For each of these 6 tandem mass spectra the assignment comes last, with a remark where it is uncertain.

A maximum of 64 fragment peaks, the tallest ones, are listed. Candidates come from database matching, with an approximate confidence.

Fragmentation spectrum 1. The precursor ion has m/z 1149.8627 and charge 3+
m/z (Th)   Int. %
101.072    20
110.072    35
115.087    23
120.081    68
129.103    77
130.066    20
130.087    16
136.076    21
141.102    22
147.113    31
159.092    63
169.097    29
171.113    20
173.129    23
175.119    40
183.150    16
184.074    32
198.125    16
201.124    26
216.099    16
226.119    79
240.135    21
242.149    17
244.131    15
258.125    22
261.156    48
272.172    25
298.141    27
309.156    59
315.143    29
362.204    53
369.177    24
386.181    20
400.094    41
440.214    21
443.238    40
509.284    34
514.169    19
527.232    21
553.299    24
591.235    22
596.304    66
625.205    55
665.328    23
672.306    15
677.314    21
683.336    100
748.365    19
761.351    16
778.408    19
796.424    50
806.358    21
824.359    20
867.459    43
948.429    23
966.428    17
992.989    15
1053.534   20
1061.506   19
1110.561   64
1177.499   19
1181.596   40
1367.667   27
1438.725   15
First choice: unassigned
Observed mass: 3446.566 Da

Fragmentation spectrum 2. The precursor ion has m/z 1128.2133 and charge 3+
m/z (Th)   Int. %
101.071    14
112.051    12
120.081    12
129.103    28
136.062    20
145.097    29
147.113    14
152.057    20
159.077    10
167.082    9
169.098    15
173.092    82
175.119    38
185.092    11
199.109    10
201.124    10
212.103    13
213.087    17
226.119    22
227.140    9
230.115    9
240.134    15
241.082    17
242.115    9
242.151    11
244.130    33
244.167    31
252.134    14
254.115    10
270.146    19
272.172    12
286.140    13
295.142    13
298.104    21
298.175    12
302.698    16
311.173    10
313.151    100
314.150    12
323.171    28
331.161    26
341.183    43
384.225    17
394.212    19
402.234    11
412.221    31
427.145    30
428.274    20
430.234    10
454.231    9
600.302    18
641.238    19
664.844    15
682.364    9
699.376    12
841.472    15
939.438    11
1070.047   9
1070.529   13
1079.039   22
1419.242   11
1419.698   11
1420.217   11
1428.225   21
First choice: unknown
Observed mass: 3381.618 Da

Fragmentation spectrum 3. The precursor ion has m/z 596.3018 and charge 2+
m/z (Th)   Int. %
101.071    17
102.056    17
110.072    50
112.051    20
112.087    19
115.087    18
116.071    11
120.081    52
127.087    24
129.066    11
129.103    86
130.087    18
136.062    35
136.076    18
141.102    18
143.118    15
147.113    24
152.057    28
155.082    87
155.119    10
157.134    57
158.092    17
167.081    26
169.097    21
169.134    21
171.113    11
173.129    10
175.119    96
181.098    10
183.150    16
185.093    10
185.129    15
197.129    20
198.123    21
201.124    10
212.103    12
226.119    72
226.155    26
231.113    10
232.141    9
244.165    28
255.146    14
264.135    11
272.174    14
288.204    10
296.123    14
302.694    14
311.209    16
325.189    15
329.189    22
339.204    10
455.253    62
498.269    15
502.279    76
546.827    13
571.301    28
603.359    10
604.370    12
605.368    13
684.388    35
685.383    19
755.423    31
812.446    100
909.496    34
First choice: ALPGALS[+79.9663]PMVR 0.99
Theoretical neutral mass: 1190.5883 Da; Observed mass: 1190.589 Da; Order not shown by the fragments: A1-L2, P3-G4, A5-S7, P8-V10
Fragment matches: y8-H3PO4+ (812.446), y1+ (175.119), y4+ (502.279), PGA internal (226.119), y9-H3PO4++ (455.253), a2+ (157.134), y6-H3PO4+ (684.388), y9-H3PO4+ (909.496), y7-H3PO4+ (755.423), y5-H3PO4+ (571.301), imm R-NH3 (112.087), y6-H3PO4+ 13C (685.383), y1-NH3+ (158.092), a4+ (311.209), b2+ (185.129), b4+ (339.204)

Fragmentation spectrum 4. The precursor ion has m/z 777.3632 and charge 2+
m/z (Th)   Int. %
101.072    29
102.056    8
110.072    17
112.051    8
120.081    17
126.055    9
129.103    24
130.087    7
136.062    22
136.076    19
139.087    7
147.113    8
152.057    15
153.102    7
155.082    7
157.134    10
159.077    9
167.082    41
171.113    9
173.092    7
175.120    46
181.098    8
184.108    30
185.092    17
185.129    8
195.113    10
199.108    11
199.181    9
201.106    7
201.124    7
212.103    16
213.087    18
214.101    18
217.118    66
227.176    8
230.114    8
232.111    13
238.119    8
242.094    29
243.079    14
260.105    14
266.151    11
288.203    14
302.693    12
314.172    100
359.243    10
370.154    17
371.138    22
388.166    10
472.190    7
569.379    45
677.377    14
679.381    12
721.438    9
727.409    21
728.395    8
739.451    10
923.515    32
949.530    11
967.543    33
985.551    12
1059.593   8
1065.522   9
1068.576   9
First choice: QMQTPMTS[+79.9663]PLAIR 0.80 or QMQTPMT[+79.9663]SPLAIR 0.20
The site of the modification is ambiguous.
Observed mass: 1552.712 Da
Fragment matches (best match): y1+ (175.120), y5+ (569.379), y9-H3PO4+ (967.543), b2-H2O+ (242.094), a1+ (101.072), b3-NH3+ (371.138), b3-H2O+ (370.154), b2+ (260.105), y2+ (288.203), b2-NH3+ (243.079), a2+ (232.111), b3+ (388.166), y7-H3PO4+ (739.451), y3+ (359.243), y9+ (1065.522), b4-NH3+ (472.190)

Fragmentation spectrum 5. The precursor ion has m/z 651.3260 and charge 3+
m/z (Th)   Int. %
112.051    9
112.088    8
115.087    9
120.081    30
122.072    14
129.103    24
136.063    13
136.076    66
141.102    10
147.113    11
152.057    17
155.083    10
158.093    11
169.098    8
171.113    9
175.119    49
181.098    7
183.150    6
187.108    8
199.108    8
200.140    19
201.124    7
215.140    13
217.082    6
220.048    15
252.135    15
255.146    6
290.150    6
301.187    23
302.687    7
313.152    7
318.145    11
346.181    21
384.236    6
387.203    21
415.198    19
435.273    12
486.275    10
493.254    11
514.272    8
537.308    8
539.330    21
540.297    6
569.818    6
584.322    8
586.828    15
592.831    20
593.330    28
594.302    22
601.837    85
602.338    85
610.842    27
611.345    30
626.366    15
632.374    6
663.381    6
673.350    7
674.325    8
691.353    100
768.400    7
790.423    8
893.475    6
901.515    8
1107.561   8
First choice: unidentified
Observed mass: 1950.956 Da

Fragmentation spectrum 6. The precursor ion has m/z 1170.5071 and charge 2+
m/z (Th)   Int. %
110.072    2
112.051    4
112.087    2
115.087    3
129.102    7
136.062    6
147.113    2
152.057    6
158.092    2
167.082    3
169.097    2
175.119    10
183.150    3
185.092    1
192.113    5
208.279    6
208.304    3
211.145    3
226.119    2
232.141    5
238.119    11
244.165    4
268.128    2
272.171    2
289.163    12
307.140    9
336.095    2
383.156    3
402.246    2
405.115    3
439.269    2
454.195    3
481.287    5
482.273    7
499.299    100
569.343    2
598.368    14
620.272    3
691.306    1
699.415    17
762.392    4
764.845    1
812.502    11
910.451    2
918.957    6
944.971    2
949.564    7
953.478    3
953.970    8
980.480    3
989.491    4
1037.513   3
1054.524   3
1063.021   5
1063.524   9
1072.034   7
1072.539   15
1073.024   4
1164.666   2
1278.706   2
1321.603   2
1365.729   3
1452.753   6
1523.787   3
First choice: unidentified
Observed mass: 2339.000 Da

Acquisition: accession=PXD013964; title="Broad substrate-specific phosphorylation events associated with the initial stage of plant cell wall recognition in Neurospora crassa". The sample was taken from Neurospora crassa. MS used: Q Exactive.